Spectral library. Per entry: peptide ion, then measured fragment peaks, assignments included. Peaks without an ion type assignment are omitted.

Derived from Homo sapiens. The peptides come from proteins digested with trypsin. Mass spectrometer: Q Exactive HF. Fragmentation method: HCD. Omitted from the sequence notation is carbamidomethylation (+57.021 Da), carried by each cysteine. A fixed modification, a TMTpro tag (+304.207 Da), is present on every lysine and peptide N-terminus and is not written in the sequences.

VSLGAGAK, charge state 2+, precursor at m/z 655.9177
MZ=305.214 | rel=82 | annotation=whole tag / MZ=376.288 | rel=43 | annotation=a(1) / MZ=404.283 | rel=91 | annotation=b(1) /
MZ=451.320 | rel=100 | annotation=y(1) / MZ=491.316 | rel=41 | annotation=b(2) / MZ=522.357 | rel=14 | annotation=y(2) /
MZ=576.407 | rel=9 | annotation=a(3) / MZ=579.379 | rel=52 | annotation=y(3) / MZ=586.393 | rel=9 | annotation=b(3)-H2O /
MZ=604.399 | rel=24 | annotation=b(3) / MZ=650.418 | rel=15 | annotation=y(4) / MZ=661.420 | rel=25 | annotation=b(4) /
MZ=704.464 | rel=11 | annotation=a(5) / MZ=707.439 | rel=46 | annotation=y(5) / MZ=732.462 | rel=40 | annotation=b(5) /
MZ=789.480 | rel=17 | annotation=b(6) / MZ=820.521 | rel=15 | annotation=y(6) / MZ=860.519 | rel=25 | annotation=b(7) /
MZ=907.554 | rel=46 | annotation=y(7)
Probability correct: 99%

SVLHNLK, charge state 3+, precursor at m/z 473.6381
MZ=110.072 | rel=100 | annotation=imm H / MZ=223.156 | rel=1 | annotation=internal LH-CO / MZ=251.150 | rel=2 | annotation=internal LH /
MZ=252.109 | rel=8 | annotation=internal HN / MZ=305.214 | rel=9 | annotation=whole tag / MZ=364.252 | rel=1 | annotation=a(1) /
MZ=365.193 | rel=2 | annotation=internal LHN / MZ=371.233 | rel=13 | annotation=b(4)++ / MZ=392.246 | rel=20 | annotation=b(1) /
MZ=399.743 | rel=3 | annotation=y(4)-NH3++ / MZ=408.257 | rel=5 | annotation=y(4)++ / MZ=428.254 | rel=12 | annotation=b(5)++ /
MZ=451.320 | rel=34 | annotation=y(1) / MZ=463.320 | rel=8 | annotation=a(2) / MZ=467.962 | rel=1 | annotation=precursor-NH3+++ /
MZ=491.315 | rel=47 | annotation=b(2) / MZ=564.404 | rel=19 | annotation=y(2) / MZ=576.404 | rel=10 | annotation=a(3) /
MZ=604.400 | rel=71 | annotation=b(3) / MZ=678.447 | rel=20 | annotation=y(3) / MZ=713.464 | rel=2 | annotation=a(4) /
MZ=741.459 | rel=3 | annotation=b(4) / MZ=798.480 | rel=1 | annotation=y(4)-NH3 / MZ=815.509 | rel=3 | annotation=y(4) /
MZ=855.503 | rel=1 | annotation=b(5)
Probability correct: 99%

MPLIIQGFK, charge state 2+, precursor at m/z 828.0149
MZ=183.149 | rel=6 | annotation=internal PL-CO / MZ=211.144 | rel=16 | annotation=internal PL / MZ=242.150 | rel=2 | annotation=internal IQ /
MZ=305.214 | rel=28 | annotation=whole tag / MZ=324.228 | rel=14 | annotation=internal PLI / MZ=408.260 | rel=38 | annotation=a(1) /
MZ=436.255 | rel=100 | annotation=b(1) / MZ=437.313 | rel=4 | annotation=internal PLII / MZ=451.320 | rel=29 | annotation=y(1) /
MZ=533.309 | rel=3 | annotation=b(2) / MZ=565.371 | rel=2 | annotation=internal PLIIQ / MZ=598.389 | rel=11 | annotation=y(2) /
MZ=618.399 | rel=8 | annotation=a(3) / MZ=622.389 | rel=2 | annotation=internal PLIIQG / MZ=646.393 | rel=29 | annotation=b(3) /
MZ=655.410 | rel=36 | annotation=y(3) / MZ=731.480 | rel=5 | annotation=a(4) / MZ=759.477 | rel=27 | annotation=b(4) /
MZ=765.456 | rel=3 | annotation=y(4)-H2O / MZ=766.443 | rel=13 | annotation=y(4)-NH3 / MZ=783.469 | rel=21 | annotation=y(4) /
MZ=844.565 | rel=2 | annotation=a(5) / MZ=872.561 | rel=12 | annotation=b(5) / MZ=896.553 | rel=22 | annotation=y(5) /
MZ=1000.624 | rel=5 | annotation=b(6) / MZ=1009.637 | rel=7 | annotation=y(6) / MZ=1057.636 | rel=3 | annotation=b(7) /
MZ=1058.638 | rel=3 | annotation=b(7) 13C / MZ=1202.750 | rel=1 | annotation=y(8)-NH3 / MZ=1219.778 | rel=27 | annotation=y(8)
Probability correct: 99%

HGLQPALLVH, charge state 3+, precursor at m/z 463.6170
MZ=101.072 | rel=30 | annotation=imm Q / MZ=110.072 | rel=66 | annotation=imm H / MZ=141.103 | rel=9 | annotation=internal PA-CO /
MZ=143.118 | rel=10 | annotation=internal GL-CO / MZ=156.077 | rel=100 | annotation=y(1) / MZ=169.097 | rel=25 | annotation=internal PA /
MZ=171.113 | rel=4 | annotation=internal GL / MZ=185.129 | rel=3 | annotation=internal AL / MZ=221.641 | rel=38 | annotation=b(1)++ /
MZ=227.176 | rel=5 | annotation=internal LL / MZ=237.135 | rel=5 | annotation=y(2)-H2O / MZ=250.151 | rel=38 | annotation=b(2)++ /
MZ=255.145 | rel=23 | annotation=y(2) / MZ=282.182 | rel=40 | annotation=internal PAL / MZ=298.213 | rel=5 | annotation=internal ALL /
MZ=305.215 | rel=10 | annotation=whole tag / MZ=306.693 | rel=6 | annotation=b(3)++ / MZ=325.205 | rel=2 | annotation=y(6)++ /
MZ=368.230 | rel=7 | annotation=y(3) / MZ=370.723 | rel=25 | annotation=b(4)++ / MZ=395.266 | rel=26 | annotation=internal PALL /
MZ=414.279 | rel=9 | annotation=a(1) / MZ=419.250 | rel=4 | annotation=b(5)++ / MZ=442.274 | rel=21 | annotation=b(1) /
MZ=446.255 | rel=5 | annotation=b(6)-NH3++ / MZ=454.768 | rel=12 | annotation=b(6)++ / MZ=481.314 | rel=7 | annotation=y(4) /
MZ=494.334 | rel=7 | annotation=internal PALLV / MZ=499.296 | rel=56 | annotation=b(2) / MZ=552.353 | rel=4 | annotation=y(5) /
MZ=584.385 | rel=15 | annotation=a(3) / MZ=612.380 | rel=34 | annotation=b(3) / MZ=649.405 | rel=8 | annotation=y(6) /
MZ=740.439 | rel=15 | annotation=b(4) / MZ=760.444 | rel=2 | annotation=y(7)-NH3
Probability correct: 99%